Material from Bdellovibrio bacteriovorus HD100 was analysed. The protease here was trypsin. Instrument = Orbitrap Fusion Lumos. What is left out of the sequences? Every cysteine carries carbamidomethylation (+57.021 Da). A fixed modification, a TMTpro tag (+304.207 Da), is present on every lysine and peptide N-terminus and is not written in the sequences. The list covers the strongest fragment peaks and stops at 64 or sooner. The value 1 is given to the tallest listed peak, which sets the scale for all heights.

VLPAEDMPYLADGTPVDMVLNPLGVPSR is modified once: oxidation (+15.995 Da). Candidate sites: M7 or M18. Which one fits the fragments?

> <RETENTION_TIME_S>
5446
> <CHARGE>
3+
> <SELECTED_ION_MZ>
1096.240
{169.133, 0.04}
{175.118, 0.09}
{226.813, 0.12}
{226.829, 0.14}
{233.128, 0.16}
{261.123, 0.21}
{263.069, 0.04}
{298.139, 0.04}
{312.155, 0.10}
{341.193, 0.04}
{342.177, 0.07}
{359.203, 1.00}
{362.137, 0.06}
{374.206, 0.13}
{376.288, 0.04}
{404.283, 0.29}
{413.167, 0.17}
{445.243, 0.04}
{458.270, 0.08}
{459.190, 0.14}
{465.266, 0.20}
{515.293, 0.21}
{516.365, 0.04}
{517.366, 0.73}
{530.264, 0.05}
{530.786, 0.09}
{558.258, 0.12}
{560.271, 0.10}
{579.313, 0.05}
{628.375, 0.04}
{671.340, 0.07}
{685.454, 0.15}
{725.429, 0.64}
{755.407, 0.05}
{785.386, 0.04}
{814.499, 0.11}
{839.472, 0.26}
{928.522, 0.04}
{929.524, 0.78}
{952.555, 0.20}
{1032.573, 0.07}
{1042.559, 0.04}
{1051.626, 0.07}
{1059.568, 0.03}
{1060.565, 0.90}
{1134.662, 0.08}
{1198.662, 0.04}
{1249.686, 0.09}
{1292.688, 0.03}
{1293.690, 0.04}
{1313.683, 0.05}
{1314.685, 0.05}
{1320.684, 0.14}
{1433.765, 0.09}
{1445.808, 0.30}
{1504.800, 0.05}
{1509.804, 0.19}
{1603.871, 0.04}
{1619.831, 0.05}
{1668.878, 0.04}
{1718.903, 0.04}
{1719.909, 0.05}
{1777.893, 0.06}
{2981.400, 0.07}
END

b7+ at 1060.565, b9+ at 1320.684 and y14+ at 1509.804 can be matched with the modification on M18, but not with it on M7. The modified residue is M18: VLPAEDMPYLADGTPVDM(+15.99)VLNPLGVPSR.

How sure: confident, 99%
Peak annotations: 359.20 [y3+]; 1060.57 [b7+]; 929.52 [b6+]; 517.37 [b2+]; 725.43 [y7+]; 1445.81 [y14-CH4SO+]; 404.28 [b1+]; 839.47 [y8+]; 261.12 [int(PY)]; 515.29 [y5+]; 952.56 [y9+]; 1509.80 [y14+]; 413.17 [int(PAED)]; 233.13 [int(PY-CO)]; 685.45 [b4+]; 1320.68 [b9+]; 459.19 [int(PVDM(+15.99))]; 374.21 [int(PYL)]; 558.26 [int(PVDM(+15.99)V)]; 814.50 [b5+]; 560.27 [int(PYLAD)]; 312.16 [int(PVD)]; 1249.69 [y12-CH4SO+]; 175.12 [y1+]; 1433.77 [b10+]; 1134.66 [y11-CH4SO+]; 458.27 [y4+]; 671.34 [int(PVDM(+15.99)VL)]; 342.18 [y3-NH3+]; 1032.57 [a7+]; 1051.63 [y10+]; 362.14 [int(VDM(+15.99))]; 1777.89 [b14+]; 1504.80 [b11+]; 1314.69 [y12+ 13C]; 1313.68 [y12+]; 1719.91 [y17-CH4SO+ 13C]; 755.41 [y14++]; 1619.83 [b12+]; 263.07 [int(DM(+15.99))]; 1603.87 [y16-CH4SO+]; 298.14 [int(PAE)]; 1718.90 [y17-CH4SO+]; 1198.66 [y11+]; 445.24 [int(PYLA)]; 628.38 [y6+]; 1042.56 [b7-H2O+]; 341.19 [y3-H2O+]; 1293.69 [a9+ 13C]; 376.29 [a1+]; 1292.69 [a9+]